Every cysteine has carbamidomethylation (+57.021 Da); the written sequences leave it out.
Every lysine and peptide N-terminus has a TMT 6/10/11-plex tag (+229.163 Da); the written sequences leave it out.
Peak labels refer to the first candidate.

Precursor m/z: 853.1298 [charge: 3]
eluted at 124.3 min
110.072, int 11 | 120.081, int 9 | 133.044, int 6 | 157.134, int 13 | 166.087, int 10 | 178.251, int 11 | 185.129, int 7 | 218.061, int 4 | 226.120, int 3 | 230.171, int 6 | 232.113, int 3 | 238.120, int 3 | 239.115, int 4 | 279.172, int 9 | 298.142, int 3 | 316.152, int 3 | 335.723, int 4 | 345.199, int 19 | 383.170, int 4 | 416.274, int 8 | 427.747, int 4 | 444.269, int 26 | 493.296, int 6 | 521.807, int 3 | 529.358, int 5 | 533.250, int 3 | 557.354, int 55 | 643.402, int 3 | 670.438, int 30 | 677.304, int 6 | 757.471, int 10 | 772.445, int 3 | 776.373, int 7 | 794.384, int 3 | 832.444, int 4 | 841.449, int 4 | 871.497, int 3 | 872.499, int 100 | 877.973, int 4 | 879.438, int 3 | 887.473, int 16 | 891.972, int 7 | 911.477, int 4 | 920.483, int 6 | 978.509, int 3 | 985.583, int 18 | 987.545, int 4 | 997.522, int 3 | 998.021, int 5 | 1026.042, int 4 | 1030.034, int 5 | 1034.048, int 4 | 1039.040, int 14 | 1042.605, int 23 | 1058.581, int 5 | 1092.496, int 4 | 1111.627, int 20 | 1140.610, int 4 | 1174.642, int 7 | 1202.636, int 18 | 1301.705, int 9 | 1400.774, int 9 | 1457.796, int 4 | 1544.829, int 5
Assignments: b6 872.50; b3 557.35; b4 670.44; b2 444.27; b8 1042.61; b1 345.20; b7 985.58; b9 1202.64; b19-H2O++ 1039.04; int IA-CO 157.13; imm. H 110.07; y1 166.09; b5 757.47; b10 1301.71; imm. F 120.08; y2 279.17; b11 1400.77; a2 416.27; b15++ 891.97; int IA 185.13; a9 1174.64; whole tag 230.17; imm. C(cam) 133.04; b16++ 920.48; a3 529.36; b18++ iso1 998.02; b13 1544.83; b14-H2O++ 832.44; int GC 218.06; int HT 239.12; b16-H2O++ 911.48; int GSHT 383.17; b12 1457.80; b14++ 841.45; b18++ 997.52; int ISD-H2O 298.14; int ISD 316.15
Call: DVIISDIGCVVGSHTGPGTIALF
Estimated probability: 99%
Molecular formula: C111[13C]4H186N27[15N]O35S
Monoisotopic mass: 2556.3461 Da
Mass error: +8.4 ppm
Cleavages seen: 19 of 22
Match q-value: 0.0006
From protein: DegV family protein (Dhaf_2746, B8FWG0)
Protein's organism: Desulfitobacterium hafniense
Order taken from the database: P17-G18, T19-A21

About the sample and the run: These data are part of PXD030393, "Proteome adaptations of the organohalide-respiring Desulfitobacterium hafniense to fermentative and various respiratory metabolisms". Taxon: Desulfitobacterium hafniense DCB-2. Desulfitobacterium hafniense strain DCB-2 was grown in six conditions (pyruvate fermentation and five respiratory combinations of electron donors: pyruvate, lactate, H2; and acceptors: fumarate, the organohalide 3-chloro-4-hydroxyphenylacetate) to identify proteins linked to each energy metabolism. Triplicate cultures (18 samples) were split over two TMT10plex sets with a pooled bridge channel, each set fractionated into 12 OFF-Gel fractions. Sample conditions: strain: DCB-2; material: cells; extract: OFF-Gel peptide fraction; fraction: 01. Proteins were proteolysed with trypsin. Instrument: Orbitrap Fusion Lumos (fragmentation by HCD).